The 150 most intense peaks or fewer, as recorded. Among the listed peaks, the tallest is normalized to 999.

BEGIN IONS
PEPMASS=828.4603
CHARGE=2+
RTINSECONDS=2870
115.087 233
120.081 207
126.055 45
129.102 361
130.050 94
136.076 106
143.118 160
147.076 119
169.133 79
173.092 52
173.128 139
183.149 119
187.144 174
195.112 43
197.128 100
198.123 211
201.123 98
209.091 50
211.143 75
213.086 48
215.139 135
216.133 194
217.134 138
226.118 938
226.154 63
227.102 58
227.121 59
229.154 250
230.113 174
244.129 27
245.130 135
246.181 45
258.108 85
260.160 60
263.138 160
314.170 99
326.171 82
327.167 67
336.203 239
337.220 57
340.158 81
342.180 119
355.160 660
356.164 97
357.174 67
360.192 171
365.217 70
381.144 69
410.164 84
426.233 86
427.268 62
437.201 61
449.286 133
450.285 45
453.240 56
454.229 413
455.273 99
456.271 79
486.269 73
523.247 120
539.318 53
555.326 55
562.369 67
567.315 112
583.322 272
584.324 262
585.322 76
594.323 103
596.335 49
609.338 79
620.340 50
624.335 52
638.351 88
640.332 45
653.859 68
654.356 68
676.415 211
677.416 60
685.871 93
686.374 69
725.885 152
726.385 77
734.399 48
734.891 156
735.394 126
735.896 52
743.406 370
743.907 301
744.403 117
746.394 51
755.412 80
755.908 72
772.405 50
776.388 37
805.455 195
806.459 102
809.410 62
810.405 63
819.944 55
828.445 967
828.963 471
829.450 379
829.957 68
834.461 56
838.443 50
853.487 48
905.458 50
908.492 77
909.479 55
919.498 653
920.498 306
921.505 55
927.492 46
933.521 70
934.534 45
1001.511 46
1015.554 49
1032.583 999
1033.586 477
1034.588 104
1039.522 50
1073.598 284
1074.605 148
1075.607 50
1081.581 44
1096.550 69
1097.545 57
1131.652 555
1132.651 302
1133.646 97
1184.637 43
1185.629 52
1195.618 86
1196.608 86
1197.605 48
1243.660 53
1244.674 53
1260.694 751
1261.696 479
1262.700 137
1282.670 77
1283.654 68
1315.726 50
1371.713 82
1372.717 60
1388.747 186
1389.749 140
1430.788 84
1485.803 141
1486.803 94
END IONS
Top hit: PPFLQPEVMGVSKVK
Match probability: 0.65
Other candidates: something unlisted (confidence 0.35)
Identified fragments: imm(F) at 120.081, y1-H2O at 129.102, b2 at 195.112, y2-NH3 at 229.154, y2 at 246.181, b3 at 342.180, a4 at 427.268, b4 at 455.273, a5 at 555.326, b5 at 583.322, b14-H2O 2+ at 746.394, b14 2+ at 755.412, b14 2+ isotope at 755.908, b7 at 809.410, precursor-NH3 2+ at 819.944, b8 at 908.492, b9 at 1039.522, y10 at 1073.598, y10 isotope at 1074.605, y10 2nd isotope at 1075.607, b10 at 1096.550, b10 isotope at 1097.545, y11-NH3 at 1184.637, b11 at 1195.618, b12 at 1282.670

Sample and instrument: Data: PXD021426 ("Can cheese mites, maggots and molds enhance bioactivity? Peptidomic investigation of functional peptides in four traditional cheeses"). The study covers Bos taurus and Ovis aries. Experimental condition: material: cheese; extract: water extract, Folch upper phase, C18 SPE peptides. Proteolytic enzyme: trypsin. Instrument | Q Exactive.